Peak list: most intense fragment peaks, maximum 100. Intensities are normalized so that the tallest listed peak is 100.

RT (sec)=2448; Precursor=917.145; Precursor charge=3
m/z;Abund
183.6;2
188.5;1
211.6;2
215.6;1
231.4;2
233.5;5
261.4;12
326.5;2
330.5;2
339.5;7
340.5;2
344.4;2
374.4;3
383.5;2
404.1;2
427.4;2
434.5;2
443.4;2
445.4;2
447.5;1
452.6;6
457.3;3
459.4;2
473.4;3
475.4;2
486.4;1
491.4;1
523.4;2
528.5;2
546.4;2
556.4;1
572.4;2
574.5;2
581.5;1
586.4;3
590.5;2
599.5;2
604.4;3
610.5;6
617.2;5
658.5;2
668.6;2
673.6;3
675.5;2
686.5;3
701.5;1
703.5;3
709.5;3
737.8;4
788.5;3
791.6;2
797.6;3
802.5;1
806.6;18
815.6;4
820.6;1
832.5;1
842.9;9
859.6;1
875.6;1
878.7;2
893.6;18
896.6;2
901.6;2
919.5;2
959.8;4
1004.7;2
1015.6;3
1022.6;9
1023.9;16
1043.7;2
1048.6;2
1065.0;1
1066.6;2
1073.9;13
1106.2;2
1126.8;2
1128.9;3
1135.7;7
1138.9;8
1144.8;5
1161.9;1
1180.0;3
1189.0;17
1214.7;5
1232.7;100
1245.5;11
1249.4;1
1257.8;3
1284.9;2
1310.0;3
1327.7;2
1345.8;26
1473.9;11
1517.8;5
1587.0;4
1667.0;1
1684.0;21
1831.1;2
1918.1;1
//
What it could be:
1) MEITEVESFPIKLPLESPVSFSNR [99%]
Modified residues: none | Chemical formula: C124H197N29O39S | Calculated mass: 2748.4044 Da | Backbone bonds with an ion: 18 of 23 | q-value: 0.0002 | Neutral mass: 2748.413 Da
Peak annotations:
261.4,b2
374.4,b3
457.3,b4-H2O
475.4,b4
586.4,b5-H2O
604.4,b5
610.5,y5
617.2,y11²⁺
673.6,y12²⁺
703.5,b6
709.5,y6
737.8,y13²⁺
788.5,y7-H2O
806.6,y7
842.9,y15²⁺
893.6,y8
959.8,y17²⁺
1022.6,y9
1023.9,y18²⁺
1048.6,b9-H2O
1073.9,y19²⁺
1135.7,y10
1189.0,y21²⁺
1214.7,y11-H2O
1232.7,y11
1245.5,y22²⁺
1310.0,y23²⁺
1345.8,y12
1473.9,y13
1517.8,b13
1587.0,y14
1684.0,y15

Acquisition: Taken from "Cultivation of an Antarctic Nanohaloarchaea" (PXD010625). Recorded for this sample: run type: fraction series; organism: Candidatus Nanohaloarchaeum antarcticus with Halorubrum lacusprofundi (enrichment co-culture); material: cells (whole cell protein extract); extract: SDS-PAGE gel slice, in-gel trypsin digest; fraction: gel slice below 52 kDa. The protein sample was treated with trypsin for digestion. Tandem mass spectra were obtained on Orbitrap Fusion Lumos. Fragment tolerance: 0.5 m/z.